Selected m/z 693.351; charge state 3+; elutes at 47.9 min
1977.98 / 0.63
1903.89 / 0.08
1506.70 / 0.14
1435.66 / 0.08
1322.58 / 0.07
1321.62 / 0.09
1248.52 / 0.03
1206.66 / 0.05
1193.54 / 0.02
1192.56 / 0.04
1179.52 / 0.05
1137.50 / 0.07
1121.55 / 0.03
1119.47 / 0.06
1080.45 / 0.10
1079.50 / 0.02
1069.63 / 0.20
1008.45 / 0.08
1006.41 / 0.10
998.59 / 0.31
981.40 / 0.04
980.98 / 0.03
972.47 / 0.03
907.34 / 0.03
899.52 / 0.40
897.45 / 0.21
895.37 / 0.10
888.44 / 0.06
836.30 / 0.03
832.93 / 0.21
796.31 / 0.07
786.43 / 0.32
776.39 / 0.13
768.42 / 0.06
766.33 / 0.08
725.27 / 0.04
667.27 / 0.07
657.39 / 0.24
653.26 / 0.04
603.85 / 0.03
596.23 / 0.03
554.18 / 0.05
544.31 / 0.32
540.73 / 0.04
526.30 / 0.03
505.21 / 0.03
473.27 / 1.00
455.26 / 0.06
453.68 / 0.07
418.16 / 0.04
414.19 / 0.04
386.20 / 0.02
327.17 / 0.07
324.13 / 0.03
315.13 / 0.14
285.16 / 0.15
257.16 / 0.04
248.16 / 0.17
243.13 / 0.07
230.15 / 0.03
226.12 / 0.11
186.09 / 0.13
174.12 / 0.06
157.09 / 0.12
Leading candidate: VGQELDDDHAVIEIAPQTK
Reliability: firm, 99%
Molecular formula: C89H144N24O33 | Monoisotopic mass: 2077.0328 Da | Explained intensity: 68% | Backbone bonds with an ion: 13 of 18 | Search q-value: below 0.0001 | Protein match: Probable acetate kinase (SMACR_04303, A0A8S8ZY34) | Protein positions: 414-432 | Species: Sordaria macrospora | Precursor neutral mass: 2077.031 Da
Peaks accounted for:
1977.98 / 0.63 "?"
1903.89 / 0.08 "?"
1506.70 / 0.14 "?"
1435.66 / 0.08 "?"
1322.58 / 0.07 "?"
1321.62 / 0.09 "?"
1248.52 / 0.03 "?"
1206.66 / 0.05 "?"
1193.54 / 0.02 "?"
1192.56 / 0.04 "?"
1179.52 / 0.05 "b11"
1137.50 / 0.07 "?"
1121.55 / 0.03 "?"
1119.47 / 0.06 "?"
1080.45 / 0.10 "b10"
1079.50 / 0.02 "?"
1069.63 / 0.20 "y10"
1008.45 / 0.08 "?"
1006.41 / 0.10 "?"
998.59 / 0.31 "y9"
981.40 / 0.04 "?"
980.98 / 0.03 "y18-H2O++"
972.47 / 0.03 "?"
907.34 / 0.03 "?"
899.52 / 0.40 "y8"
897.45 / 0.21 "y16++"
895.37 / 0.10 "?"
888.44 / 0.06 "y16-H2O++"
836.30 / 0.03 "?"
832.93 / 0.21 "y15++"
796.31 / 0.07 "?"
786.43 / 0.32 "y7"
776.39 / 0.13 "y14++"
768.42 / 0.06 "y7-H2O"
766.33 / 0.08 "?"
725.27 / 0.04 "?"
667.27 / 0.07 "?"
657.39 / 0.24 "y6"
653.26 / 0.04 "?"
603.85 / 0.03 "y11++"
596.23 / 0.03 "?"
554.18 / 0.05 "?"
544.31 / 0.32 "y5"
540.73 / 0.04 "b10++"
526.30 / 0.03 "y5-H2O"
505.21 / 0.03 "b9++"
473.27 / 1.00 "y4"
455.26 / 0.06 "y4-H2O"
453.68 / 0.07 "?"
418.16 / 0.04 "?"
414.19 / 0.04 "b4"
386.20 / 0.02 "a4"
327.17 / 0.07 "int PQT"
324.13 / 0.03 "int DHA"
315.13 / 0.14 "int GQE"
285.16 / 0.15 "b3"
257.16 / 0.04 "a3"
248.16 / 0.17 "y2"
243.13 / 0.07 "int EL"
230.15 / 0.03 "y2-H2O"
226.12 / 0.11 "int PQ"
186.09 / 0.13 "int GQ"
174.12 / 0.06 "?"
157.09 / 0.12 "b2"

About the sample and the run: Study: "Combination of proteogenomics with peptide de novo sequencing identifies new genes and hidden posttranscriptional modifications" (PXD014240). Sample: Sordaria macrospora. Sample conditions: strain: R19027 (wild type); genotype: wild type; genome: PRJNA391581; material: mycelium; time: 7 days; medium: BMM liquid medium; method: trypsin digestion, pH 8. Proteolytic enzyme: trypsin.